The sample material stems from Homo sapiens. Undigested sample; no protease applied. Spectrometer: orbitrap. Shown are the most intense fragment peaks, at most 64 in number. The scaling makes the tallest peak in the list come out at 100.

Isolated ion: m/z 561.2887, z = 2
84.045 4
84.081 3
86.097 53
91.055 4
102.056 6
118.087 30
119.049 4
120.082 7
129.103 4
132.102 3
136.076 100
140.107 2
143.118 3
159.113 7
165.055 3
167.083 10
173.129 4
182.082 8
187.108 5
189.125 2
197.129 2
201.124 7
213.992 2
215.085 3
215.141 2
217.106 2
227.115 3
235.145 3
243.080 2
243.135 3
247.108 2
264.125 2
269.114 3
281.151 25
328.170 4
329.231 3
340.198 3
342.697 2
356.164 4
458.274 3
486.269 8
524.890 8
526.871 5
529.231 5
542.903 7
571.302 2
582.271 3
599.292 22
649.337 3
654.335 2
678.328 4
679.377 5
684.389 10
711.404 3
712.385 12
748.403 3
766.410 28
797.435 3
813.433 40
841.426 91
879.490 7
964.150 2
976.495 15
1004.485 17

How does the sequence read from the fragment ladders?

The 2+ precursor at m/z 561.2887 corresponds to a neutral mass of 1120.563 Da.

y ladder, starting at 19.018 for water plus a proton, read from the C-terminus:
y1 118.087: +99.069 = V
y2 281.151: +163.064 = Y
y? 679.377: +398.226 = a gap, left open
y? 766.410: +87.033 = S
y? 879.490: +113.080 = L/I
Last y -> MH+ (whole peptide): 242.08 = a gap, left open

With a proton (1.007) as the starting point, the b ladder from the N-terminus reads:
b? 243.080: +242.073 = a gap, left open
b? 356.164: +113.084 = L/I
b? 599.292: +243.128 = a gap consistent with D + K, or R + S
b? 712.385: +113.093 = L/I
b? 841.426: +129.041 = E
b? 1004.485: +163.059 = Y
The last b ion falls 99.07 short of MH+ minus water, which corresponds to V

Across the two ladders, b 599.292 to the complement of y 679.377: 156.09 = R

From these steps alone: [242.073]LSRLEYV. Leu and Ile weigh the same, so both are written L.

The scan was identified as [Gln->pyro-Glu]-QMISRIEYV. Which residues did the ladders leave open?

[Gln->pyro-Glu]-QM accounts for the 242.073 gap (calc. 242.073).
The peptide's calculated mass is 1120.559 Da.

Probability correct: 99%
Peak assignments: imm(Y) = 136.076, b7 = 841.426, imm(L/I) = 86.097, a7 = 813.433, y1 = 118.087, y6 = 766.410, y2 = 281.151, b5 = 599.292, b8 = 1004.485, a8 = 976.495, b6 = 712.385, a6 = 684.389, internal SRIE = 486.269, internal IS = 201.124, y7 = 879.490, imm(E) = 102.056, y5 = 679.377, b3 = 356.164, a1 = 84.045, a3 = 328.170, internal IS-CO = 173.129, y6-H2O = 748.403, internal IE = 243.135, b5-NH3 = 582.271, a2 = 215.085, y5²⁺ = 340.198, internal IE-CO = 215.141, b2 = 243.080, a5 = 571.302